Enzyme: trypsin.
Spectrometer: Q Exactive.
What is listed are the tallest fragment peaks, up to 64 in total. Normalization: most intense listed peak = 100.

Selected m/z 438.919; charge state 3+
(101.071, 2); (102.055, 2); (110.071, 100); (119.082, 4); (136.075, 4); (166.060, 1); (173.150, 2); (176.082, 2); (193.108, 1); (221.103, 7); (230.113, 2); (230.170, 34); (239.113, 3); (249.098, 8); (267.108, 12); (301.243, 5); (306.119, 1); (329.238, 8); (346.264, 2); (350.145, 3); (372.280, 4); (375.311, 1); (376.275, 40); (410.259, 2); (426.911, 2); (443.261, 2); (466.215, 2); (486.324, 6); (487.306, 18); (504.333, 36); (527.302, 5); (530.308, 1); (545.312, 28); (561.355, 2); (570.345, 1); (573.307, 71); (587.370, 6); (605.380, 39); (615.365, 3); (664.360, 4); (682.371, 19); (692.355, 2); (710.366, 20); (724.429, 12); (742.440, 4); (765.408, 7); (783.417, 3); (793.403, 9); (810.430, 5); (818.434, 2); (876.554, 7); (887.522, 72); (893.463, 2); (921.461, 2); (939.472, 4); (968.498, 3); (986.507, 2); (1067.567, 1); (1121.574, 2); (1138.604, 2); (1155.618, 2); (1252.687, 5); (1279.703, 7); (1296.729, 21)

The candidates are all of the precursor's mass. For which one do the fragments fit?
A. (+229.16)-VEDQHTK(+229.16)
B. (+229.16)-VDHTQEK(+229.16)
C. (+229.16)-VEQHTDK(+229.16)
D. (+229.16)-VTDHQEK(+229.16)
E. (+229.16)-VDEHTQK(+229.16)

The answer is E. b and y ion matches: 6 for A, 6 for B, 4 for C, 7 for D and 9 for E.

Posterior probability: 0.99
Annotated peaks:
imm. Q	101.07
imm. E	102.06
imm. H	110.07
internal HT-H2O	221.10
internal TQ	230.11
tag ion	230.17
internal HT	239.11
internal EH-H2O	249.10
internal EH	267.11
a1	301.24
b1	329.24
y1	376.28
y2-H2O	486.32
y2-NH3	487.31
y2	504.33
a3	545.31
b3	573.31
y3-H2O	587.37
y3	605.38
a4	682.37
b4-H2O	692.36
b4	710.37
y4-H2O	724.43
y4	742.44
b5-H2O	793.40
b6-H2O	921.46
b6	939.47
y6-H2O	968.50
y6	986.51